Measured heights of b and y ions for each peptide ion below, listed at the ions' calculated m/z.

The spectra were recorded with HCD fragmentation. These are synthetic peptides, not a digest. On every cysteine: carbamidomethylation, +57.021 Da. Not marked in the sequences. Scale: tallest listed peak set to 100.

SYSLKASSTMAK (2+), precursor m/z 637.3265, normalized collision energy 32
147.113,44 <y1>
218.150,37 <y2>
251.103,47 <b2>
338.135,51 <b3>
349.190,12 <y3>
412.221,24 <y8^2>
450.238,7 <y4>
451.219,4 <b4>
468.763,8 <y9^2>
512.279,52 <y10^2>
537.270,13 <y5>
579.314,3 <b5>
593.810,16 <y11^2>
624.302,35 <y6>
650.351,14 <b6>
695.339,100 <y7>
737.383,5 <b7>
823.434,72 <y8>
925.463,12 <b9>
936.518,24 <y9>
1023.550,52 <y10>
1056.503,7 <b10>
1127.540,6 <b11>

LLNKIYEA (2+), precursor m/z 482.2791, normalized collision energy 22
219.098,8 <y2>
227.175,39 <b2>
341.218,3 <b3>
373.234,2 <b6^2>
382.161,6 <y3>
425.737,2 <y7^2>
437.755,26 <b7^2>
469.313,4 <b4>
495.245,2 <y4>
582.397,9 <b5>
623.340,6 <y5>
737.383,100 <y6>
850.467,22 <y7>
874.503,24 <b7>

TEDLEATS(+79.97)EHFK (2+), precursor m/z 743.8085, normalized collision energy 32
147.113,19 <y1>
231.098,39 <b2>
294.181,8 <y2>
346.124,100 <b3>
431.240,15 <y3>
459.209,7 <b4>
560.283,9 <y4>
571.250,4 <y9^2>
588.251,14 <b5>
628.763,7 <y10^2>
659.288,9 <b6>
727.281,6 <y5>
899.366,28 <y7>
1028.408,8 <y8>
1256.520,11 <y10>

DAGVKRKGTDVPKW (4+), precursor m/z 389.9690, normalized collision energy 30
187.071,24 <b2>
205.097,25 <y1>
215.626,38 <y3^2>
244.093,12 <b3>
305.179,8 <b9^3>
333.192,37 <y2>
343.521,17 <b10^3>
430.245,99 <y3>
438.594,3 <y11^3>
451.593,6 <b13^3>
457.602,43 <y12^3>
481.281,14 <y13^3>
514.778,100 <b10^2>
529.313,5 <y4>
564.312,17 <b11^2>
607.854,7 <y10^2>
913.521,6 <b9>

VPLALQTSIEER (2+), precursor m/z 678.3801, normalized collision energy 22
175.119,5 <y1>
197.128,15 <b2>
304.162,14 <y2>
310.213,15 <b3>
381.250,21 <b4>
433.204,7 <y3>
488.259,2 <y8^2>
494.334,19 <b5>
546.288,5 <y4>
580.320,6 <y10^2>
622.392,16 <b6>
628.846,100 <y11^2>
633.320,14 <y5>
723.440,6 <b7>
734.368,26 <y6>
810.472,2 <b8>
862.427,34 <y7>
923.556,2 <b9>
975.511,26 <y8>
1046.548,23 <y9>
1052.599,5 <b10>
1159.632,14 <y10>
1181.641,1 <b11>
1256.684,2 <y11>

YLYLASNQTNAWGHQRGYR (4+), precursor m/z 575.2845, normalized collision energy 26
175.119,3 <y1>
276.156,3 <y4^2>
277.155,74 <b2>
415.539,3 <y10^3>
437.226,10 <y7^2>
440.218,15 <b3>
529.922,10 <y13^3>
530.265,19 <y8^2>
553.302,10 <b4>
558.933,16 <y14^3>
565.784,28 <y9^2>
582.612,25 <y15^3>
622.805,51 <y10^2>
624.339,6 <b5>
673.329,62 <y11^2>
674.661,53 <y17^3>
712.356,7 <y18^3>
737.358,19 <y12^2>
794.380,19 <y13^2>
837.896,40 <y14^2>
873.414,100 <y15^2>
874.413,16 <b15^2>
929.956,16 <y16^2>

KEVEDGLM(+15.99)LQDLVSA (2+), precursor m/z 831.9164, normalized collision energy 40
177.087,71 <y2>
258.145,19 <b2>
276.155,6 <y3>
357.213,18 <b3>
386.198,8 <b7^2>
459.715,33 <b8^2>
486.256,25 <b4>
516.258,8 <b9^2>
601.283,36 <b5>
637.800,6 <b11^2>
658.304,29 <b6>
771.388,100 <b7>
918.424,73 <b8>
1031.508,26 <b9>
1159.566,5 <b10>
1274.593,23 <b11>
1387.677,4 <b12>

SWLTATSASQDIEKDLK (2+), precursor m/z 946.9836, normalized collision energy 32
147.113,16 <y1>
260.197,19 <y2>
274.119,100 <b2>
375.224,16 <y3>
387.203,20 <b3>
488.250,11 <b4>
503.319,16 <y4>
559.287,6 <b5>
617.320,4 <y11^2>
632.361,15 <y5>
660.335,4 <b6>
667.844,5 <y12^2>
703.362,9 <y13^2>
745.445,14 <y6>
753.886,13 <y14^2>
810.428,15 <y15^2>
860.472,11 <y7>
873.931,3 <b16^2>
903.468,4 <y16^2>
905.436,3 <b9>
988.531,4 <y8>
1075.563,25 <y9>
1146.600,20 <y10>
1233.632,34 <y11>
1334.680,46 <y12>
1405.717,30 <y13>
1506.765,35 <y14>
1619.849,8 <y15>
1633.770,5 <b15>

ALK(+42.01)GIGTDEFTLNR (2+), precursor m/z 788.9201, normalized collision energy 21
175.119,4 <y1>
185.128,4 <b2>
289.162,11 <y2>
355.234,62 <b3>
402.246,8 <y3>
412.255,29 <b4>
503.294,11 <y4>
525.340,47 <b5>
582.361,8 <b6>
650.362,7 <y5>
683.409,5 <b7>
696.859,96 <y12^2>
753.402,7 <y13^2>
779.405,8 <y6>
798.436,3 <b8>
894.432,11 <y7>
927.478,3 <b9>
995.479,16 <y8>
1052.501,100 <y9>
1074.547,5 <b10>
1165.585,15 <y10>
1175.594,3 <b11>
1222.606,72 <y11>
1288.678,3 <b12>
1392.712,5 <y12>
1402.721,2 <b13>

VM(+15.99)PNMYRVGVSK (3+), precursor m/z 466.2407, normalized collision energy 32
147.113,13 <y1>
234.145,15 <y2>
247.111,19 <b2>
390.235,3 <y4>
470.258,2 <y8^2>
489.303,3 <y5>
527.279,13 <y9^2>
532.754,4 <b9^2>
575.805,100 <y10^2>
645.404,3 <y6>
649.323,6 <y11^2>
808.468,13 <y7>
939.508,22 <y8>
1053.551,25 <y9>
1064.502,6 <b9>

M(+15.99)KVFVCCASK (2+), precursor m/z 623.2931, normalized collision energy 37
147.113,19 <y1>
234.145,28 <y2>
276.138,57 <b2>
305.182,18 <y3>
311.175,5 <b5^2>
375.206,43 <b3>
465.213,39 <y4>
522.274,6 <b4>
549.775,3 <y9^2>
621.343,5 <b5>
625.243,71 <y5>
724.312,41 <y6>
781.374,2 <b6>
871.380,100 <y7>
970.448,59 <y8>
1098.543,5 <y9>

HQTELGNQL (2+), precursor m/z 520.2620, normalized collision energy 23
132.102,17 <y1>
260.160,23 <y2>
266.125,8 <b2>
305.153,5 <b5^2>
333.664,18 <b6^2>
367.172,6 <b3>
374.203,7 <y3>
390.685,50 <b7^2>
431.225,6 <y4>
454.715,92 <b8^2>
496.215,46 <b4>
544.309,8 <y5>
609.299,100 <b5>
666.321,61 <b6>
780.363,61 <b7>
908.422,43 <b8>

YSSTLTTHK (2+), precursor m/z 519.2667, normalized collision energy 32
147.113,40 <y1>
251.103,46 <b2>
284.172,24 <y2>
385.219,42 <y3>
394.219,8 <y7^2>
437.735,9 <y8^2>
486.267,34 <y4>
599.351,31 <y5>
700.399,52 <y6>
787.431,96 <y7>
874.463,100 <y8>